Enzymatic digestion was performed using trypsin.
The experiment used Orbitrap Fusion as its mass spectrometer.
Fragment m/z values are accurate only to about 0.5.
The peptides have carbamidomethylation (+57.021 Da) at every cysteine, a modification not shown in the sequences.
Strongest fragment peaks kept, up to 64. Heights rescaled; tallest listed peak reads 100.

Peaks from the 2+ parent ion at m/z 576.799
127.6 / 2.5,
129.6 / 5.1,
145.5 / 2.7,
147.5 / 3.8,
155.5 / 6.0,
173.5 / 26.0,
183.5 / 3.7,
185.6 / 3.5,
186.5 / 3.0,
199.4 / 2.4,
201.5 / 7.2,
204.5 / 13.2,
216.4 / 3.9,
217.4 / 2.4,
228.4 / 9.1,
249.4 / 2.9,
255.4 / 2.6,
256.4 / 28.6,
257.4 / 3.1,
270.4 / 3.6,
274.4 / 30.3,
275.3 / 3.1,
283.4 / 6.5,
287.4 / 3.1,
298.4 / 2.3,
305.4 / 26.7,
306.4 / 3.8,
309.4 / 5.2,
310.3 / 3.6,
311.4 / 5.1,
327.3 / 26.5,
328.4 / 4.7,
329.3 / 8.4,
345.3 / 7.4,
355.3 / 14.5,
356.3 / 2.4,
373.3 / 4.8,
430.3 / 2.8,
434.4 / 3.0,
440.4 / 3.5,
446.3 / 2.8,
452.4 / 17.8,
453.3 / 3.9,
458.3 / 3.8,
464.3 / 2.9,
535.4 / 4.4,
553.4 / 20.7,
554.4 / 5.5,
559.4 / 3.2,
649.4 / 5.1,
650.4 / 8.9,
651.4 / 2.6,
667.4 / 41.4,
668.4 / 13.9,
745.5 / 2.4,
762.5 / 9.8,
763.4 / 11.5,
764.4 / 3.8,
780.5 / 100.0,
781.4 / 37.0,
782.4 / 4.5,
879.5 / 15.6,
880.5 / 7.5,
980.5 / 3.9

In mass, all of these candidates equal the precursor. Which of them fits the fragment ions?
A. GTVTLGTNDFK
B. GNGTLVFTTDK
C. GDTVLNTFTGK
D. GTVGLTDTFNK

GDTVLNTFTGK, choice C.

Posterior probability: 0.99
Assigned peaks:
204.5	y2 +GK
305.4	y3 +T
452.4	y4 +F
553.4	y5 +T
667.4	y6 +N
780.5	y7 +L
879.5	y8 +V
980.5	y9 +T
274.4	b3 +GDT
373.3	b4 +V
434.4	y4-H2O
535.4	y5-H2O
649.4	y6-H2O
650.4	y6-NH3
762.5	y7-H2O
763.4	y7-NH3
256.4	b3-H2O
355.3	b4-H2O
345.3	a4
356.3	b4-H2O M+1
453.3	y4 M+1
554.4	y5 M+1
651.4	y6-NH3 M+1
668.4	y6 M+1
764.4	y7-NH3 M+1
781.4	y7 M+1
880.5	y8 M+1